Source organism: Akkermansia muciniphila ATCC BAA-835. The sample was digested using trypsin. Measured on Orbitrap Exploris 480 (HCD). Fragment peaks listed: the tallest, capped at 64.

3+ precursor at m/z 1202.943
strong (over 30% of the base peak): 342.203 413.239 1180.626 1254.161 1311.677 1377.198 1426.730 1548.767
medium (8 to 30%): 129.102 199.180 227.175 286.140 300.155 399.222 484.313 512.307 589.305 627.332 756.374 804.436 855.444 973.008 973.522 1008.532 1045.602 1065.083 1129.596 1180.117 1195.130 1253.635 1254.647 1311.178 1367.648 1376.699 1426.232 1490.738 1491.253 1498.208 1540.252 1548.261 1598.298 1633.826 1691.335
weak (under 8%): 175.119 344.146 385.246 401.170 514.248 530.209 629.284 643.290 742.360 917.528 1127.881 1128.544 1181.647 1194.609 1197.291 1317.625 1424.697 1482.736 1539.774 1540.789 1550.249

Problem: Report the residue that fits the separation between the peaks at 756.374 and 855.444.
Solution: A gap of 99.070 fits valine (V), residue mass 99.068.

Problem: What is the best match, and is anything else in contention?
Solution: LLDAVDEVMDFTELAGLQNQMIDKLSKGQTQR (0.99)

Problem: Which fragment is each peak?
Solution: y23²⁺ isotope (1311.677), b4 (413.239), b3 (342.203), y24²⁺ (1376.699), a2 (199.180), y17²⁺ (973.008), int LDAV (399.222), b7 (756.374), y27²⁺ (1548.261), y23²⁺ (1311.178), y22²⁺ (1253.635), y9 (1045.602), b2 (227.175), y18²⁺ (1008.532), y7 (804.436), y25²⁺ (1426.232), int DAV (286.140), y19²⁺ (1065.083), int LDA (300.155), y5 (589.305), b5 (512.307), y20²⁺ (1129.596), a5 (484.313), b8 (855.444), y21²⁺ (1180.117), y26²⁺ (1490.738), b6 (627.332), a4 (385.246), int VDE (344.146), prec-NH3³⁺ (1197.291), y1 (175.119), y27-NH3²⁺ (1539.774), y8 (917.528)

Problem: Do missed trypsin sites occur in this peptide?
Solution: 2 skipped, after K24 and K27.